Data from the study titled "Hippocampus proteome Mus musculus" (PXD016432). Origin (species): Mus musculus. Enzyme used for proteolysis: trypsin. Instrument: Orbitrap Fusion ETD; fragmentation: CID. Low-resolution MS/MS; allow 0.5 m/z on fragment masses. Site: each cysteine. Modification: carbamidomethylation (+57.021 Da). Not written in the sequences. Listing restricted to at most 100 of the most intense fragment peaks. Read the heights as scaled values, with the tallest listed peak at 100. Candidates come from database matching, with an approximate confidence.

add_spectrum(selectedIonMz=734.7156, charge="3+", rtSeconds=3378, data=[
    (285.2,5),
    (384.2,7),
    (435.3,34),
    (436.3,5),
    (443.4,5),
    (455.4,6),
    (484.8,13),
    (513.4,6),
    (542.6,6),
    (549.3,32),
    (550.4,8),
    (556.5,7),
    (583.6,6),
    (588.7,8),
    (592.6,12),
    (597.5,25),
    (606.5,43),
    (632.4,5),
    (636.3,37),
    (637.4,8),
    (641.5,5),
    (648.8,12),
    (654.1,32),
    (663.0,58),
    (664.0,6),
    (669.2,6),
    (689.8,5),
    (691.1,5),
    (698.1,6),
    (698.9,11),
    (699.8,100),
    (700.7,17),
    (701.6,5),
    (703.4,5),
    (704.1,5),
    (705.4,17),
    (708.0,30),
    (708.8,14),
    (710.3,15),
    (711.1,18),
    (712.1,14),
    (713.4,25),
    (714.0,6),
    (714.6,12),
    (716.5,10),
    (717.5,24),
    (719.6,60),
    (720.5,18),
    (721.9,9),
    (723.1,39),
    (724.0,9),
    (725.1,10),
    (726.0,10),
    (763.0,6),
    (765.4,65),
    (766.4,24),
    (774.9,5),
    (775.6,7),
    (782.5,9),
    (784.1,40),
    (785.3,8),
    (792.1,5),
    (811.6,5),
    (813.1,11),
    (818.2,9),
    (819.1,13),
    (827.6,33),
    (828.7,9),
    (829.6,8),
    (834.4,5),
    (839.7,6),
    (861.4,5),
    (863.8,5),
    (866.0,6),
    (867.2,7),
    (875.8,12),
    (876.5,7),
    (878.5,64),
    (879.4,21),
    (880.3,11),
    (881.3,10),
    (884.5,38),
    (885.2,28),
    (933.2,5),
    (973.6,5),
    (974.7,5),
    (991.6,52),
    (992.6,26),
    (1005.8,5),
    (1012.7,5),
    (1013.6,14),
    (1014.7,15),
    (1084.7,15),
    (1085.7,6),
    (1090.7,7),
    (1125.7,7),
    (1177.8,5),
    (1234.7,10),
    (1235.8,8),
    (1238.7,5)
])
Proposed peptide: [+43.0058]-RKDPELWGSVLLESNPYR (fair)
Observed mass: 2201.125 Da
Fragment assignments: 435.3 y3; 436.3 y3 isotope; 443.4 b3; 484.8 b7^2; 513.4 b8^2; 549.3 y4; 550.4 y4 isotope; 597.5 b10-H2O^2; 606.5 b10^2; 636.3 y5; 637.4 y5 isotope; 654.1 b11-H2O^2; 663.0 b11^2; 711.1 y12^2; 719.6 b12^2; 765.4 y6; 766.4 y6 isotope; 782.5 b6; 784.1 b13^2; 827.6 b14^2; 861.4 y7-NH3; 878.5 y7; 879.4 y7 isotope; 884.5 b15^2; 933.2 b16^2; 973.6 y8-H2O; 991.6 y8; 992.6 y8 isotope; 1014.7 b17^2; 1090.7 y9; 1177.8 y10; 1234.7 y11; 1235.8 y11 isotope